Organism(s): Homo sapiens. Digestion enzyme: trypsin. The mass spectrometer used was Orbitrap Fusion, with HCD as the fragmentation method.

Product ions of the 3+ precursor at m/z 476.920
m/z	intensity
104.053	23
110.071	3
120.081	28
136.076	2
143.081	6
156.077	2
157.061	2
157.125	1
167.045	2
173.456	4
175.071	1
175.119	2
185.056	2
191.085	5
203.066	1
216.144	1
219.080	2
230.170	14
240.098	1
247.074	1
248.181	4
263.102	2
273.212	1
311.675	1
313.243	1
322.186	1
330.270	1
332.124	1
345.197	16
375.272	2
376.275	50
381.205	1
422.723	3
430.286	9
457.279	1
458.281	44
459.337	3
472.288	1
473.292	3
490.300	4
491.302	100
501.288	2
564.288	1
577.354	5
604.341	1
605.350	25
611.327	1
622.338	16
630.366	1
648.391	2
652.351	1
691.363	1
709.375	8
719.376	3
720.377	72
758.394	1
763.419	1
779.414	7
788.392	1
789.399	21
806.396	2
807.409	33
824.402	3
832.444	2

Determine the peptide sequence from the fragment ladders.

The uncharged mass of the precursor at m/z 476.920 (3+) is 1427.738 Da.

y series from the C-terminal end, starting value H2O + H+ (19.018):
y1 376.275: +357.257 = K(+229.16)
y2 491.302: +115.027 = D
y3 622.338: +131.036 = M
y4 709.375: +87.037 = S
y5 824.402: +115.027 = D
Taking the last y ion from MH+ leaves 604.34 = a gap that this step does not resolve

b series, read from the N-terminus, starting from a proton (1.007):
b1 345.197: +344.190 = D with the terminal +229.16
b2 458.281: +113.084 = L/I
b3 605.350: +147.069 = F
b4 720.377: +115.027 = D
b5 807.409: +87.032 = S
Between the last b ion and the whole peptide (MH+ - H2O): 603.33 = a gap that this step does not resolve

matched_peptide = [TMT6plex]-DLFDSMDK[TMT6plex]; calculated_mass = 1427.737 Da. Telling L from I takes more than these masses.

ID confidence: 99%
Fragment ions:
y2 491.302
b4 720.377
y1 376.275
b2 458.281
b5 807.409
F immonium 120.081
b3 605.350
M immonium 104.053
b5-H2O 789.399
b1 345.197
y3 622.338
cleaved tag 230.170
a2 430.286
y4 709.375
a5 779.414
SM-CO internal 191.085
a3 577.354
y2-H2O 473.292
y5 824.402
SM internal 219.080
FD internal 263.102
y5-H2O 806.396
DS-H2O internal 185.056
MD internal 247.074
DS-CO internal 175.071
y3^2+ 311.675
y4-H2O 691.363
DS internal 203.066